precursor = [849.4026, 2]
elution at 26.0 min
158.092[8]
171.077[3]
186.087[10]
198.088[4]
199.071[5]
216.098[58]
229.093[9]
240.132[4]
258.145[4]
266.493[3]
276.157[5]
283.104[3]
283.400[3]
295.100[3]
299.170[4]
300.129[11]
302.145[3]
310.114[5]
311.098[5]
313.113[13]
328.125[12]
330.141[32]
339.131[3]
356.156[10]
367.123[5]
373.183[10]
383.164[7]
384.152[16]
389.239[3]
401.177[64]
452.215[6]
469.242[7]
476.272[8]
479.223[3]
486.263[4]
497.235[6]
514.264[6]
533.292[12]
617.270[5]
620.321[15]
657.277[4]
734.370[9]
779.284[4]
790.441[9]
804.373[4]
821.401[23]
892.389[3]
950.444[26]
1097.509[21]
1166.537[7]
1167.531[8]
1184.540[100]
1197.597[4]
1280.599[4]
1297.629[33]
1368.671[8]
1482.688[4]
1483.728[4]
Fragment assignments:
- int NA-CO, 158.09
- int NA, 186.09
- b2-H2O, 198.09
- b2-NH3, 199.07
- b2, 216.10
- int NN, 229.09
- y2-H2O, 258.15
- y2, 276.16
- int NAI, 299.17
- int NNA, 300.13
- a3, 302.15
- b3-NH3, 313.11
- b3, 330.14
- a4, 373.18
- b4-H2O, 383.16
- b4-NH3, 384.15
- y3, 389.24
- b4, 401.18
- y4, 476.27
- b5-NH3, 497.24
- b5, 514.26
- y5, 533.29
- y6, 620.32
- y7, 734.37
- y8-NH3, 804.37
- y8, 821.40
- y9, 950.44
- y10, 1097.51
- y11-H2O, 1166.54
- y11-NH3, 1167.53
- y11, 1184.54
- y12-NH3, 1280.60
- y12, 1297.63
- y13, 1368.67
- y14, 1482.69
Putative peptide: TNNAISFESNSGSLEK
Estimated probability: 0.99
PTMs: none; Elemental formula: C70H112N20O29; Calculated monoisotopic mass: 1696.7904 Da; Precursor error: +0.1 ppm; Explained intensity: 83%; Backbone bonds with an ion: 13 of 15; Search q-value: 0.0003

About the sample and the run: Conditions of this sample: organism: Plasmodium falciparum. Digestion: trypsin. Fragmentation used: HCD.